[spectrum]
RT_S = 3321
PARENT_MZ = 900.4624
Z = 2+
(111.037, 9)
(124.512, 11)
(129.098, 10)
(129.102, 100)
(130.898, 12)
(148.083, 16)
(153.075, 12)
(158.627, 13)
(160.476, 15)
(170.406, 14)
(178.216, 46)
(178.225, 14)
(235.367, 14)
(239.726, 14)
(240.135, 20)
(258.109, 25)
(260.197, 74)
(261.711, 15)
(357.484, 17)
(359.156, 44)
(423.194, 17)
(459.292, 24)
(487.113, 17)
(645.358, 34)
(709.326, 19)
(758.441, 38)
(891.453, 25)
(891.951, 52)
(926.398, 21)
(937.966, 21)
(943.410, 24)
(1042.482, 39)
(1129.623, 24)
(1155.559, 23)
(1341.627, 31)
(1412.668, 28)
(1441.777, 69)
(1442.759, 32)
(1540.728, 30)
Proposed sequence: KDDPSQSANVLGEAQKL
Certainty: 99%
PTMs: none
Elemental formula: C75H126N22O29
Calculated mass: 1798.9061 Da
Precursor error: +2.3 ppm
Explained intensity: 55%
Bond coverage: 8 of 16
Protein's organism: Staphylococcus aureus
Precursor neutral mass: 1798.910 Da
Ions assigned:
258.109	int. GEA
260.197	y(2)
359.156	b(3)
459.292	y(4)
645.358	y(6)
758.441	y(7)
891.453	precursor-H2O++
891.951	precursor-NH3++
943.410	b(9)
1042.482	b(10)
1129.623	y(11)
1155.559	b(11)
1341.627	b(13)
1412.668	b(14)
1441.777	y(14)
1540.728	b(15)

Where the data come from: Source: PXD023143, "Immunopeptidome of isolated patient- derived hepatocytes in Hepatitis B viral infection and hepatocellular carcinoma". This one is from Homo sapiens. Conditions of this sample: extract: HLA-I bound peptides (immunoprecipitation). The peptides under study were measured in the absence of a protease digestion step. Acquisition: HCD on Orbitrap Fusion Lumos.